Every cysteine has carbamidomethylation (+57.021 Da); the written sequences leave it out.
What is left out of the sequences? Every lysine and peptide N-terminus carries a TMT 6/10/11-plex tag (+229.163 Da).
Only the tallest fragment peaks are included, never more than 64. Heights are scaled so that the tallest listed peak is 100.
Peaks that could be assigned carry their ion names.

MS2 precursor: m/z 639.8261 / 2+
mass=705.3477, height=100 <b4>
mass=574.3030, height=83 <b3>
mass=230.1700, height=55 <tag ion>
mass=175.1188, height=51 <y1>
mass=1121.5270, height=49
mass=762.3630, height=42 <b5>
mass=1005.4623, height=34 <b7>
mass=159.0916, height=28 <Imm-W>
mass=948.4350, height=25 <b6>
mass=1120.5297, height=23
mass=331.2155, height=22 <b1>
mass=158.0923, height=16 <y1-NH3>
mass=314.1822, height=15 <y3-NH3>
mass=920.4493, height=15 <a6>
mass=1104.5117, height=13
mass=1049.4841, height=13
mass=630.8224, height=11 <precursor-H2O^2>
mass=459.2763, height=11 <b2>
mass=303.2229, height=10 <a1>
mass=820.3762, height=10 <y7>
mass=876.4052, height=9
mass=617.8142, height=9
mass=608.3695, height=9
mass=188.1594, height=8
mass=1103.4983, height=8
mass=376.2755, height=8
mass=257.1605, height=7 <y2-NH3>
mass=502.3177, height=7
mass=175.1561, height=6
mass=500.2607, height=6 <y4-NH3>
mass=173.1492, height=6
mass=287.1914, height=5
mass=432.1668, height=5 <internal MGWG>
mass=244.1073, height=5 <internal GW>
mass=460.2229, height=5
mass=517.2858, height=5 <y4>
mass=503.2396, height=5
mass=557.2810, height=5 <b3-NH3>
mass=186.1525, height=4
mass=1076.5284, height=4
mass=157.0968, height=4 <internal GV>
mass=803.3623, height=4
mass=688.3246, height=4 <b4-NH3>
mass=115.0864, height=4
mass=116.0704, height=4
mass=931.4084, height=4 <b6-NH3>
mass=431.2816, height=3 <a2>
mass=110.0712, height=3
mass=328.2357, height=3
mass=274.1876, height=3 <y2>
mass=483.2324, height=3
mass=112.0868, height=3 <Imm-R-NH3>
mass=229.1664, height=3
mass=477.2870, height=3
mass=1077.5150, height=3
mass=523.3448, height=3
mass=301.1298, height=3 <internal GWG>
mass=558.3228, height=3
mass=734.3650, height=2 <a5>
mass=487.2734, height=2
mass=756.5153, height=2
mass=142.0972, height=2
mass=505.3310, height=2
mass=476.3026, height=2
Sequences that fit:
1. TQDMGWGVR	firm, 99%
Modified residues: only the fixed ones | Protein: Histone-lysine N-methyltransferase EHMT1 (Ehmt1, Q5DW34) | Species: Mus musculus | Neutral mass: 1277.638 Da

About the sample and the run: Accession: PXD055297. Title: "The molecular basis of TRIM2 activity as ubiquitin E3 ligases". Organisms in this study: Homo sapiens and Mus musculus. Recorded for this sample: method: TMT isobaric labelling, high pH reversed-phase fractionation, nanoLC-MS/MS DDA; fraction: fraction 10. Digestion: trypsin. The data were collected using HCD fragmentation.